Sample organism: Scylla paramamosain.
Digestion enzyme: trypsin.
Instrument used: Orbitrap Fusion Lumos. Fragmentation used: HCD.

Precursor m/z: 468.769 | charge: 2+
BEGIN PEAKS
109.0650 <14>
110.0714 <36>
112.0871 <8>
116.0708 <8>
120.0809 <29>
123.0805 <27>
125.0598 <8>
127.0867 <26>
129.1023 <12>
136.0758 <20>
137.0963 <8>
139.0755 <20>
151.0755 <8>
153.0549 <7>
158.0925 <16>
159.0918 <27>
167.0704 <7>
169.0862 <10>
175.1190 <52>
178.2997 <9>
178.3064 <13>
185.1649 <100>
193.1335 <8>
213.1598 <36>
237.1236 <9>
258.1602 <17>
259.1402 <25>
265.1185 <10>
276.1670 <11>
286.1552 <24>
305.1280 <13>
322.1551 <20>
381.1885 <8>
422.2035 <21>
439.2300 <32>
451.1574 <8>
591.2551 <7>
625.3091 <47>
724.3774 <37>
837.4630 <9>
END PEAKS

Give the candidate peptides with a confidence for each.
VLVWYTR - 99%

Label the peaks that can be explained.
175.1190: y(1) +R, 276.1670: y(2) +T, 439.2300: y(3) +Y, 625.3091: y(4) +W, 724.3774: y(5) +V, 837.4630: y(6) +L, 213.1598: b(2) +VL, 158.0925: y(1)-NH3, 259.1402: y(2)-NH3, 422.2035: y(3)-NH3, 185.1649: a(2), 237.1236: internal-YT-CO, 258.1602: internal-VW-CO, 265.1185: internal-YT, 286.1552: internal-VW, 112.0871: immonium R-NH3, 136.0758: immonium Y, 159.0918: immonium W

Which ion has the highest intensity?
At m/z 185.1649 the ion is a(2), which denotes the first 2 residues (VL), charge 1+, minus CO.

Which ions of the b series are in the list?
b2.

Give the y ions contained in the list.
y1, y2, y3, y4, y5 and y6.